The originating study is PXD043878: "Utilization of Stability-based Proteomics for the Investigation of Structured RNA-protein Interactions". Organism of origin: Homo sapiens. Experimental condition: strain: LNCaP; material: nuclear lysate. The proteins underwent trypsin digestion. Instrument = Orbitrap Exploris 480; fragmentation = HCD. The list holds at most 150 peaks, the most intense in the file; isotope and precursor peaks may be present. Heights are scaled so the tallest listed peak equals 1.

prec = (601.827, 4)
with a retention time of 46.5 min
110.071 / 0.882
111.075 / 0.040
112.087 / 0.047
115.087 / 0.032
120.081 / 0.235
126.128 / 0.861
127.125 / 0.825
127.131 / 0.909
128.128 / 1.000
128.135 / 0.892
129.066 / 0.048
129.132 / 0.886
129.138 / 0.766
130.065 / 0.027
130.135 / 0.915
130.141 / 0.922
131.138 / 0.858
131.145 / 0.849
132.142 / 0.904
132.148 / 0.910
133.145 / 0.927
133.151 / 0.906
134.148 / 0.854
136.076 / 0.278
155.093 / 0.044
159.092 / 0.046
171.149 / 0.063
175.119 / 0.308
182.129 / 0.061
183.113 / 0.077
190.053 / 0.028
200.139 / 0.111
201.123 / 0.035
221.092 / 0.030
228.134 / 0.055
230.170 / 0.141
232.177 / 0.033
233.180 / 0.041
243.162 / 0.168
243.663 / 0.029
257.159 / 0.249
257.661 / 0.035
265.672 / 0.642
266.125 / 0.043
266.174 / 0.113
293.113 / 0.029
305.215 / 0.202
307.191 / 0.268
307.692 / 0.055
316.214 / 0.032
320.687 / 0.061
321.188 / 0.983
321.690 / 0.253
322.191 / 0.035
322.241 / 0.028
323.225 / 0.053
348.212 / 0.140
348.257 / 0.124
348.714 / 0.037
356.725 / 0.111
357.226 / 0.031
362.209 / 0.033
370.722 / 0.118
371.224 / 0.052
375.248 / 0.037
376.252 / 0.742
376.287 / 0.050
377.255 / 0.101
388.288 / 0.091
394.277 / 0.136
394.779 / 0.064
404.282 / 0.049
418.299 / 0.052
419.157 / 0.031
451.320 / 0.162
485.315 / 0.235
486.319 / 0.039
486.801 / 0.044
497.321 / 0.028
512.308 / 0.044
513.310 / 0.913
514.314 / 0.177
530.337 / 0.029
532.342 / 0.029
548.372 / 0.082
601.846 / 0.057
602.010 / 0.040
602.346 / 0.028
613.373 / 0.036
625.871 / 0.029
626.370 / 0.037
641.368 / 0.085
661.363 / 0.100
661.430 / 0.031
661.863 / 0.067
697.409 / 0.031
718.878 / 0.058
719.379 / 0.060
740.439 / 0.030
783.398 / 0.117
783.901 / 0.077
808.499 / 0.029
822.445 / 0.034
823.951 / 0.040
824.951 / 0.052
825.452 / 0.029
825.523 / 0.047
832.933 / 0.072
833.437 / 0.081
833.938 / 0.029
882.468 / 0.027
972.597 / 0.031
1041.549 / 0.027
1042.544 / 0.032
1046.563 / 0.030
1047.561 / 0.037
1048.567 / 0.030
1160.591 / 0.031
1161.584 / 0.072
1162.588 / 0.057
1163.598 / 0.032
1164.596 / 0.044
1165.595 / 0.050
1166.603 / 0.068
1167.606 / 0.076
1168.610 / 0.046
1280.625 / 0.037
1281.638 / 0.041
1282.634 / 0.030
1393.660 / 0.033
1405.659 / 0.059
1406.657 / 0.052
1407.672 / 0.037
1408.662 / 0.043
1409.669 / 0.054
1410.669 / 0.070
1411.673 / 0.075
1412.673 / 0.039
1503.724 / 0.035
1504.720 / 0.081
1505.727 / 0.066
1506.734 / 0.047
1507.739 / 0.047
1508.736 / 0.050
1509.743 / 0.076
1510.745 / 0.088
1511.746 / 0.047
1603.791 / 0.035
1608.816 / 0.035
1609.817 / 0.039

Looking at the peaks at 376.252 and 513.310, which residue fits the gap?
Taking the difference yields 137.058, in agreement with histidine (H), residue mass 137.059.

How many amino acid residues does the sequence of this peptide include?
Residue count: 15.

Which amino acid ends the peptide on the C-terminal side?
R = arginine.

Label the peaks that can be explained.
175.119 is y1; 825.523 is y4; 972.597 is y5; 486.801 is y5^2; 661.363 is y8^2; 718.878 is y9^2; 783.398 is y10^2; 832.933 is y11^2; 882.468 is y12^2; 376.252 is b1; 513.310 is b2; 257.159 is b2^2; 641.368 is b3; 321.188 is b3^2; 740.439 is b4; 370.722 is b4^2; 661.430 is y3-17; 808.499 is y4-17; 362.209 is b4-17^2; 348.257 is a1; 485.315 is a2; 613.373 is a3; 200.139 is int QV-28; 221.092 is int GY; 228.134 is int QV; 266.125 is int HQ; 293.113 is int YE; 110.071 is H immonium; 112.087 is R-17 immonium; 120.081 is F immonium; 136.076 is Y immonium; 305.215 is tag ion; 126.128 is reporter; 127.125 is reporter; 127.131 is reporter; 128.128 is reporter; 128.135 is reporter; 129.132 is reporter; 129.138 is reporter; 130.135 is reporter; 130.141 is reporter; 131.138 is reporter; 131.145 is reporter; 132.142 is reporter; 132.148 is reporter; 133.145 is reporter; 133.151 is reporter; 134.148 is reporter; 111.075 is H immonium+i; 257.661 is b2^2+i; 321.690 is b3^2+i; 322.191 is b3^2+2i; 371.224 is b4^2+i; 377.255 is b1+i; 486.319 is a2+i; 514.314 is b2+i; 661.863 is y8^2+i; 719.379 is y9^2+i; 783.901 is y10^2+i; 833.437 is y11^2+i; 833.938 is y11^2+2i

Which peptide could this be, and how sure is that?
#1 (tmtpro)-AHQVVEDGYEFFAK(tmtpro)R (0.99)